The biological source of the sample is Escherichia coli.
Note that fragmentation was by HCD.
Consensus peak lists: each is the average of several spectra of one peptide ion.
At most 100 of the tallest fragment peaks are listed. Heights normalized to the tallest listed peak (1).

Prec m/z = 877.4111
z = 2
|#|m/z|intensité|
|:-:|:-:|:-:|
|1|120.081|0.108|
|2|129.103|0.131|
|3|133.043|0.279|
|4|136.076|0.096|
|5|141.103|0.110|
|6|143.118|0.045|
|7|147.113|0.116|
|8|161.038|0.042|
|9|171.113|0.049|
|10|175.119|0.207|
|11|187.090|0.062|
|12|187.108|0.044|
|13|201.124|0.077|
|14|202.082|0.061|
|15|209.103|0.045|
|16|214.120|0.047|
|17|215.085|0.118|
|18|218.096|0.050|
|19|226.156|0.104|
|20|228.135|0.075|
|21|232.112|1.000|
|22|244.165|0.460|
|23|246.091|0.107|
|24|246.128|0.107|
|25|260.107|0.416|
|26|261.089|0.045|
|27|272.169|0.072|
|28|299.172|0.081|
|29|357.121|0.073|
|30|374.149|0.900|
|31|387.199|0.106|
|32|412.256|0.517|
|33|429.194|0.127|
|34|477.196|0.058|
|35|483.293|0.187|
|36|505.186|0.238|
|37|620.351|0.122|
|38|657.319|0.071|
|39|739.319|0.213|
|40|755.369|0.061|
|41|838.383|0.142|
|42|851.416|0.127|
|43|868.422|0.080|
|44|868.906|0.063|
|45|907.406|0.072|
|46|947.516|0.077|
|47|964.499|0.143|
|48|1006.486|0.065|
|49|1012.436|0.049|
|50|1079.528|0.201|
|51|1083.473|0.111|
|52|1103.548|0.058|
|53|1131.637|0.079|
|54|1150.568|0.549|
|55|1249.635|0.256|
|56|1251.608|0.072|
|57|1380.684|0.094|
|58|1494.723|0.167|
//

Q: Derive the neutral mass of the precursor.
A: The m/z less the proton mass (1.00728), all multiplied by 2, is 1752.808 Da.

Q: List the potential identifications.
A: C[+57.0215]VNMVADLW[+44.9851]HAPAPK [99%]

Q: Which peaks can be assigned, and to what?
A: 129.10: y1-H2O | 133.04: a1 | 143.12: int VA-CO | 147.11: y1 | 171.11: int VA | 209.10: int HA | 214.12: int VN | 218.10: int NM-CO | 226.16: y2-H2O | 232.11: a2 | 244.17: y2 | 246.09: int NM | 260.11: b2 | 357.12: b3-NH3 | 374.15: b3 | 412.26: y4 | 477.20: a4 | 483.29: y5 | 505.19: b4 | 620.35: y6 | 851.42: y7 | 868.91: prec-NH3++ | 964.50: y8 | 1079.53: y9 | 1150.57: y10 | 1249.64: y11 | 1380.68: y12 | 1494.72: y13

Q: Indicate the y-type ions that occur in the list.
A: y1, y2, y4, y5, y6, y7, y8, y9, y10, y11, y12 and y13.

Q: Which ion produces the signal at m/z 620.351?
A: Peak at m/z 620.351, assigned y6: the last 6 residues (HAPAPK), charge 1+.